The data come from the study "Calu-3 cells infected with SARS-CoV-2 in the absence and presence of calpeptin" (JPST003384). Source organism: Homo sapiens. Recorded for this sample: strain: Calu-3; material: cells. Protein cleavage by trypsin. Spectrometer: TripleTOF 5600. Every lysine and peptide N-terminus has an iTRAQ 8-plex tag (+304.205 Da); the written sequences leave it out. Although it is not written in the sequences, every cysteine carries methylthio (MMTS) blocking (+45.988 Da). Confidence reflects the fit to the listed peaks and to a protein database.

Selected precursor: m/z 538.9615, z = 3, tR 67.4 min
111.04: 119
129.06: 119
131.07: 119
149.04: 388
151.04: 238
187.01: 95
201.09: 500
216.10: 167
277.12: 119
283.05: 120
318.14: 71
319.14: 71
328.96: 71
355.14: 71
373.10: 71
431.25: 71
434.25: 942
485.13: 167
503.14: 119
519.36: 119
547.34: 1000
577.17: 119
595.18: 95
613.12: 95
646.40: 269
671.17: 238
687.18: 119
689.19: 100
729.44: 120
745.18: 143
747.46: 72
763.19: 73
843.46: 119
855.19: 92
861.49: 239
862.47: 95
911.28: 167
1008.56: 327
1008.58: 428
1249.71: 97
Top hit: EIVTNFLAGFEA (0.99)
Molecular formula: C68[13C]7H115N16[15N]O22
Theoretical neutral mass: 1613.8608 Da
Precursor mass error: +1.2 ppm
Intensity explained: 47%
Cleavages seen: 7 of 11
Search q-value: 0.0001
Protein match: ATP synthase F(1) complex subunit alpha, mitochondrial (ATP5F1A, P25705)
Protein positions: 542-553
Species: Homo sapiens
Observed mass: 1613.863 Da
Order not shown by the fragments: L7-G9, F10-A12
Marked peaks: y2-H2O = 201.09 | int(FE) = 277.12 | b1 = 434.25 | b2 = 547.34 | b3 = 646.40 | b4-H2O = 729.44 | b4 = 747.46 | b5 = 861.49 | b6 = 1008.56 | b9 = 1249.71